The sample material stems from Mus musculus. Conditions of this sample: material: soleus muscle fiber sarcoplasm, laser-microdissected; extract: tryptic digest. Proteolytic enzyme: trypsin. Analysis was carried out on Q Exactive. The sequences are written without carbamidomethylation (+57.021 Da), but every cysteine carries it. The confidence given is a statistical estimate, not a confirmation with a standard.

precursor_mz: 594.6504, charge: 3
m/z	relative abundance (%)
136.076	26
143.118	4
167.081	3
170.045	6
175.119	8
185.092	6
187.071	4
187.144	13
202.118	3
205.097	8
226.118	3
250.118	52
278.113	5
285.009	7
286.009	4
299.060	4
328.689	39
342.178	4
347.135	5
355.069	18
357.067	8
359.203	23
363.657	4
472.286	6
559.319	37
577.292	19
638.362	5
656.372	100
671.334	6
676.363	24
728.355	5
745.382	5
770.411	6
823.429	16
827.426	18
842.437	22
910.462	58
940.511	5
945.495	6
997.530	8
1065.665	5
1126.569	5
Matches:
1. VKAENEVGIGEPSLPSR	99%
Formula: C76H128N22O27 | Theoretical neutral mass: 1780.9319 Da | Bond coverage: 9 of 16 | From protein: Titin (Ttn, A2ASS6) | Protein positions: 20259-20275 | Species: Mus musculus | Stretches of unproven order: V1-E6, V7-G8, P15-S16
Fragment ions: 167.081 [int PS-H2O], 175.119 [y1], 185.092 [int PS], 187.071 [int GE], 328.689 [y6 2+], 342.178 [y3-NH3], 359.203 [y3], 472.286 [y4], 559.319 [y5], 638.362 [y6-H2O], 656.372 [y6], 671.334 [b6], 827.426 [b8], 842.437 [y8], 940.511 [b9], 997.530 [b10], 1126.569 [b11]